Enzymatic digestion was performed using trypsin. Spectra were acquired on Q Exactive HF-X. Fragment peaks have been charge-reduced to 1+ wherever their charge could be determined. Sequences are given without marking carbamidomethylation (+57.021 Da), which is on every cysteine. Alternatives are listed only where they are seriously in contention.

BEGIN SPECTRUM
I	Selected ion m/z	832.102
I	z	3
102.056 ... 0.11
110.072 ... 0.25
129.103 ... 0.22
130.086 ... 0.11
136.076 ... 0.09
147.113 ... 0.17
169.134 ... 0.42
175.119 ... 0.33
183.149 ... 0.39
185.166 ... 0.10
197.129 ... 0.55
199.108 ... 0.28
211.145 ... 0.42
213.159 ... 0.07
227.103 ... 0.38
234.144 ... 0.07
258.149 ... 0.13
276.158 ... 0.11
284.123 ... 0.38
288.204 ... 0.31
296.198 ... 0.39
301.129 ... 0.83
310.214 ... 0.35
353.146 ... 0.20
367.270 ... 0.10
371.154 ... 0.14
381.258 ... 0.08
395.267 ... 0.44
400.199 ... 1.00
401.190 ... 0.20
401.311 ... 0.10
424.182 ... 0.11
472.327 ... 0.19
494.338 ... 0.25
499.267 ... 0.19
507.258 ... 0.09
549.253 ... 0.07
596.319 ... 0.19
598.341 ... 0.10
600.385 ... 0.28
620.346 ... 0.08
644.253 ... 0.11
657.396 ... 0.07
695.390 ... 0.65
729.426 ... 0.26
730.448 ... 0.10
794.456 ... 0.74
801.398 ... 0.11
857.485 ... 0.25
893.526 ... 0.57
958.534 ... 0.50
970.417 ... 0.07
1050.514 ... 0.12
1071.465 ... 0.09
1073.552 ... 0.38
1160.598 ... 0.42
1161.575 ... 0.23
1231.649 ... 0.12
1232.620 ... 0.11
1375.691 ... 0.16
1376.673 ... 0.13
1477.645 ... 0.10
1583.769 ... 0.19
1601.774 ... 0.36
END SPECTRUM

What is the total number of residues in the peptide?
23 residues.

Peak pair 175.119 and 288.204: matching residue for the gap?
The peaks are 113.085 apart, matching leucine or isoleucine (L/I) with residue mass 113.084.

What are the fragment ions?
400.199 → b3
301.129 → b2
794.456 → b7
695.390 → b6
893.526 → b8
197.129 → int VP
958.534 → y8
395.267 → int VPVV
169.134 → int VP-28
1160.598 → y10
296.198 → int VPV
1073.552 → y9
284.123 → int PEG
227.103 → int PE
1601.774 → y15
175.119 → y1
288.204 → y2
199.108 → int PE-28
600.385 → y5
729.426 → y6
110.072 → immonium H
857.485 → y7
494.338 → int PVVVV
1583.769 → y15-18
472.327 → y4
596.319 → b5
1375.691 → y13
371.154 → int PEGS
1231.649 → y11
801.398 → y15^2
102.056 → immonium E
136.076 → immonium Y

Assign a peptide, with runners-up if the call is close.
YHVPVVVVPEGSASDTQEQAILR (prob. 0.99)

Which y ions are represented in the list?
y1, y2, y4, y5, y6, y7, y8, y9, y10, y11, y13 and y15.

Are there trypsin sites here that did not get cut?
No.

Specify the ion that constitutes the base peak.
m/z 400.199 is due to b3, that is, the first 3 residues (YHV), charge 1+.